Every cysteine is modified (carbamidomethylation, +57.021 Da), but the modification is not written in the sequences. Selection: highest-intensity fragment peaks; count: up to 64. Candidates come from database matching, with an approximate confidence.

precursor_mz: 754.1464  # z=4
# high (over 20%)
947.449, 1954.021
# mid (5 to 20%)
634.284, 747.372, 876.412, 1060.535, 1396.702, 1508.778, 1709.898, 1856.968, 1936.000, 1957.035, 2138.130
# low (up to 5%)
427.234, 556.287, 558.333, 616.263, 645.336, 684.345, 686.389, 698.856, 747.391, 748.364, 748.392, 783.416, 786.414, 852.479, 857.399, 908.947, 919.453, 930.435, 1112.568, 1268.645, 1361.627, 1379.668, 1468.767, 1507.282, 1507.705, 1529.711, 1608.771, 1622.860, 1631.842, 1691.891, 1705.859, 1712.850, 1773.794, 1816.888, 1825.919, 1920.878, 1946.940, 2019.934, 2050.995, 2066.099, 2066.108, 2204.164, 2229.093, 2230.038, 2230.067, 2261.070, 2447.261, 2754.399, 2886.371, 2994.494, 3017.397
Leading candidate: KEDFNLEALPFSLLQNKNEVQHGNTK - secure
Molecular formula: C133H209N37O43
Calculated mass: 3012.5305 Da
Intensity explained: 70%
Cleavages seen: 13 of 25
Protein: FAA hydrolase family protein (D1632_06215, A0A3M7LCI9)
Neutral mass: 3012.556 Da
Stretches of unproven order: K1-N5, N16-E19, H22-K26
Fragment matches:
y5	556.287
int. PFSLL	558.333
b5	634.284
y6	684.345
int. PFSLLQ	686.389
y12++	698.856
b6	747.372
y7	783.416
b7	876.412
a8	919.453
b8-NH3	930.435
b8	947.449
b9	1060.535
y11	1268.645
y12-NH3	1379.668
y12	1396.702
p++	1507.282
y14	1622.860
y15-H2O	1691.891
y15	1709.898
y16	1856.968
y17-H2O	1936.000
y17	1954.021
y19	2138.130

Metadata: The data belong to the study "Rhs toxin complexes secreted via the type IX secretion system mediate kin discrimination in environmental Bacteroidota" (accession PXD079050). This sample is of Chryseobacterium nematophagum origin. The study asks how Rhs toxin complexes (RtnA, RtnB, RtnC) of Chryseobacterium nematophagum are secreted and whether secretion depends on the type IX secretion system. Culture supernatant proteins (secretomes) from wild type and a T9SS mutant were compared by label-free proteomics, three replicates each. Experimental condition: material: culture supernatant (secreted proteins); time: overnight culture; extract: TCA precipitation. The protease used was trypsin. Instrument: timsTOF HT.